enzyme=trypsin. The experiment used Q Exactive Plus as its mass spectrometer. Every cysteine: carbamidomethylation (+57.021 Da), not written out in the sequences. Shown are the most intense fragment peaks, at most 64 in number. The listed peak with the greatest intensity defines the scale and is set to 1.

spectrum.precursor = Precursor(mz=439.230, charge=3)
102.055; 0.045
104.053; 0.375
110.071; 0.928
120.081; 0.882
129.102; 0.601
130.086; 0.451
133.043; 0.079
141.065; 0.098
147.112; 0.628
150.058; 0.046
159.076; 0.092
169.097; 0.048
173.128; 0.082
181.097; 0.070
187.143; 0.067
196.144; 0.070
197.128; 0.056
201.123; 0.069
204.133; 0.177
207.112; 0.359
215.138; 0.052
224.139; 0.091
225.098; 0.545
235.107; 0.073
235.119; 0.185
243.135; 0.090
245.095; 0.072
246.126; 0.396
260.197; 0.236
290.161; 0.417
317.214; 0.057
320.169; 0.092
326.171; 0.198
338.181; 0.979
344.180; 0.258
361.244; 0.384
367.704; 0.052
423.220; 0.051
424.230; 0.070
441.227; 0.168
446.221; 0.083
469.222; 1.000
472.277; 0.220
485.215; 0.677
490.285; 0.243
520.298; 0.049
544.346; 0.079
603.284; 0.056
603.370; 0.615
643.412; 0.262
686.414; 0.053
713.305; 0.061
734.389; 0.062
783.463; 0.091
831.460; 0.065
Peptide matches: {"HSLM[+15.9949]PMLETLK": 0.55, "HSLMPM[+15.9949]LETLK": 0.40}
Positional isomers that this scan does not fully resolve.
Interpreted peaks, taking the likeliest candidate:
102.055: immonium E
104.053: immonium M
110.071: immonium H
129.102: y1-H2O
130.086: y1-NH3
147.112: y1
173.128: internal-SL-CO
187.143: internal-TL-CO
197.128: internal-TL-H2O
201.123: internal-SL
215.138: internal-TL
225.098: b2
243.135: internal-LE
245.095: internal-M[+15.9949]P
260.197: y2
320.169: b3-H2O
326.171: internal-LET-H2O
338.181: b3
344.180: internal-LET
361.244: y3
367.704: y6^2
472.277: y4-H2O
485.215: b4
490.285: y4
603.370: y5
713.305: b6
831.460: y7